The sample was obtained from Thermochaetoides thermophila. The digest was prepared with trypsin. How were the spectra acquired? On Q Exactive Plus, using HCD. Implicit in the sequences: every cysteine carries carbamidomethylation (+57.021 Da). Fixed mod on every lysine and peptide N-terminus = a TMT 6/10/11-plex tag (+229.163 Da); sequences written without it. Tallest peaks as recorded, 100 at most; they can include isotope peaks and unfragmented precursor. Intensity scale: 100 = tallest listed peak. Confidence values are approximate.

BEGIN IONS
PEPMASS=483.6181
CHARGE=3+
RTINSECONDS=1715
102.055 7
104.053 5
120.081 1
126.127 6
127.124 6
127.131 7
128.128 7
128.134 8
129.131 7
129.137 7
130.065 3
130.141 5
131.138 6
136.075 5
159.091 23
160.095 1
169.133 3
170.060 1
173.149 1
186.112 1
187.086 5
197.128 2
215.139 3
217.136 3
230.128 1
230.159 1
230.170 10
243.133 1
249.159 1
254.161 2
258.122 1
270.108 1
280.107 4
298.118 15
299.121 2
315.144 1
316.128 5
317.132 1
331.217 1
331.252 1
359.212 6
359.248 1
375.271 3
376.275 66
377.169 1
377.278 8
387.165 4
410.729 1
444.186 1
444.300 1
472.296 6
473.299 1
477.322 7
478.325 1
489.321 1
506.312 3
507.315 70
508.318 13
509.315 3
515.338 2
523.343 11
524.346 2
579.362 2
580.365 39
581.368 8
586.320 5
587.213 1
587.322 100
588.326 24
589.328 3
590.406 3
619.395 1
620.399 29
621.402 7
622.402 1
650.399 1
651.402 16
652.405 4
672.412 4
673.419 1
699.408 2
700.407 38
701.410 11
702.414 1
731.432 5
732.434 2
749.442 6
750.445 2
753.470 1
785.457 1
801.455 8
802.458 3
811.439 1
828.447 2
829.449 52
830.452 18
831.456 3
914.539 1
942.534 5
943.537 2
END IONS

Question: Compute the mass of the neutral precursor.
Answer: Multiplying (m/z − 1.00728) by 3 gives a neutral mass of 1447.832 Da.

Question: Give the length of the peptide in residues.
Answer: It contains 8 residues.

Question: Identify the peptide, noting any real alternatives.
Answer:
- ELDIELMK, probability 0.99

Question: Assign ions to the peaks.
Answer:
- 376.28: y1
- 507.32: y2
- 254.16: y2 2+
- 620.40: y3
- 749.44: y4
- 359.21: b1
- 472.30: b2
- 587.32: b3
- 700.41: b4
- 829.45: b5
- 942.53: b6
- 359.25: y1-NH3
- 731.43: y4-H2O
- 811.44: b5-H2O
- 331.22: a1
- 444.30: a2
- 672.41: a4
- 801.46: a5
- 914.54: a6
- 215.14: int(IE-CO)
- 243.13: int(IE)
- 102.06: immonium E
- 104.05: immonium M
- 230.17: intact tag
- 126.13: reporter
- 127.12: reporter
- 127.13: reporter
- 128.13: reporter
- 128.13: reporter
- 129.13: reporter
- 129.14: reporter
- 130.14: reporter
- 131.14: reporter
- 377.28: y1 13C
- 473.30: b2 13C
- 508.32: y2 13C
- 588.33: b3 13C
- 589.33: b3 13C2
- 621.40: y3 13C
- 622.40: y3 13C2
- 673.42: a4 13C
- 701.41: b4 13C
- 702.41: b4 13C2
- 732.43: y4-H2O 13C
- 750.45: y4 13C
- 802.46: a5 13C
- 830.45: b5 13C
- 831.46: b5 13C2
- 943.54: b6 13C

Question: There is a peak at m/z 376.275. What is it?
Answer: That peak, m/z 376.275, is y1: the last residue (K), charge 1+.

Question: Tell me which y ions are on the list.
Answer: y1, y2, y3 and y4.

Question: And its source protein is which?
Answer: Septin-type G domain-containing protein (CTHT_0011000, G0S0R8, Chaetomium thermophilum), residues 148 to 155.

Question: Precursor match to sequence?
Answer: We calculate m/z 483.6193, so the error is -2.6 ppm.